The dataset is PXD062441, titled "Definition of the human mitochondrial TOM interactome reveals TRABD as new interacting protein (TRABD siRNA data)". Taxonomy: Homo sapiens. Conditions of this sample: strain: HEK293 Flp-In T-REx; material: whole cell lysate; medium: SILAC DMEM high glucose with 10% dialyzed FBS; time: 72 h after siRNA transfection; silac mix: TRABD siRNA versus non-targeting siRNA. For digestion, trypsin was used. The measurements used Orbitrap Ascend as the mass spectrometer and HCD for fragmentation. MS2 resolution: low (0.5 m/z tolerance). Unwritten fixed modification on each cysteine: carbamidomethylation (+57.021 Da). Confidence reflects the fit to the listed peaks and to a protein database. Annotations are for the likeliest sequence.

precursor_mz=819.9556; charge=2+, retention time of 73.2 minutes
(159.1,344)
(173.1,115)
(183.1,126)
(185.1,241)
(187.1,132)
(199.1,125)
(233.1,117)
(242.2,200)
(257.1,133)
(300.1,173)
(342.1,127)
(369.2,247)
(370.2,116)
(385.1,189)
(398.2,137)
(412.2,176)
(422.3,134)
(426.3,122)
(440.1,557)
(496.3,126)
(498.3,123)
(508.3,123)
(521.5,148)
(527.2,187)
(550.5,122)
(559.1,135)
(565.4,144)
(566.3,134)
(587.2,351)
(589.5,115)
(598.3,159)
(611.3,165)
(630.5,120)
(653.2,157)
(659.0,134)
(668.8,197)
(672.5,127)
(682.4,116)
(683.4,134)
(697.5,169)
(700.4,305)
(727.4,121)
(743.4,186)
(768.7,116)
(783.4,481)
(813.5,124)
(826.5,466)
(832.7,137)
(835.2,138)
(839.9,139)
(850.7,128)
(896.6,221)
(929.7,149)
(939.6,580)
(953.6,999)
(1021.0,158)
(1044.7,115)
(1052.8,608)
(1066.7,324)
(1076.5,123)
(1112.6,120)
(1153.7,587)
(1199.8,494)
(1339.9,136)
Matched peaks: y1 +R(+10) (185.1), y3 +LA (369.2), y4 +E (498.3), y5 +I (611.3), y6 +A (682.4), y7 +T (783.4), y8 +I (896.6), y9 +G (953.6), y10 +L (1066.7), y11 +S (1153.7), y12 +W (1339.9), b2 +AD (187.1), b3 +I (300.1), b7 (743.4), b9-H2O (939.6)
Best match: ADIWSLGITAIELAR(+10)
Estimated confidence: almost certain
Other contenders: none
PTMs: a heavy SILAC label on R15
Molecular formula: C68[13C]6H121N15[15N]4O22
Error: -3.0 ppm
Explained intensity: 35%
Bonds covered: 12 of 14
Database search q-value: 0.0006
Protein's organism: Homo sapiens
Order not fixed by the main ion series: A1-D2, L13-A14